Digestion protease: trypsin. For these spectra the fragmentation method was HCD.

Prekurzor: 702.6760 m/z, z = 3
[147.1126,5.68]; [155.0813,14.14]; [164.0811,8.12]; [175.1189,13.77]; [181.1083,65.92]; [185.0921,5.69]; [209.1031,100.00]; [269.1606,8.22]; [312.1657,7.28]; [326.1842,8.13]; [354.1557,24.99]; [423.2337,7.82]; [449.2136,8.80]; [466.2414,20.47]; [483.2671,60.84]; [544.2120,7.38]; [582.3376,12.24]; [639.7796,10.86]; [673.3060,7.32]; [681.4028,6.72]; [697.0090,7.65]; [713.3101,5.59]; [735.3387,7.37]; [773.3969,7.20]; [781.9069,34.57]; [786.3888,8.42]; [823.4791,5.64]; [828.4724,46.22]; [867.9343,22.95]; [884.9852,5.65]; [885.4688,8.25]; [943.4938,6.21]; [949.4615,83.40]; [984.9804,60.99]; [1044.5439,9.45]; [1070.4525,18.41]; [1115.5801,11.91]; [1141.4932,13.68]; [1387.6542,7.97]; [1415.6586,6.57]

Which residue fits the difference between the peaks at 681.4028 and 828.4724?
Measured gap 147.0696 versus residue mass 147.0684: a match to phenylalanine (F).

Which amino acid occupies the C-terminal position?
Arginine, R.

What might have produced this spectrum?
1) HAYGDQYRATDFVVPGPGR (confidence 99%)

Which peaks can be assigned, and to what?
{"175.1189": "y1", "483.2671": "y5", "582.3376": "y6", "681.4028": "y7", "828.4724": "y8", "943.4938": "y9", "1044.5439": "y10", "1115.5801": "y11", "781.9069": "y14^2", "867.9343": "y16^2", "949.4615": "y17^2", "984.9804": "y18^2", "209.1031": "b2", "544.2120": "b5", "639.7796": "b11^2", "713.3101": "b12^2", "312.1657": "y3-NH3", "466.2414": "y5-NH3", "773.3969": "y14-NH3^2", "354.1557": "b3-H2O", "181.1083": "a2", "155.0813": "internal PG"}

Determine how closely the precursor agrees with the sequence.
The theoretical value, m/z 702.6766, yields a relative error of -0.8 ppm.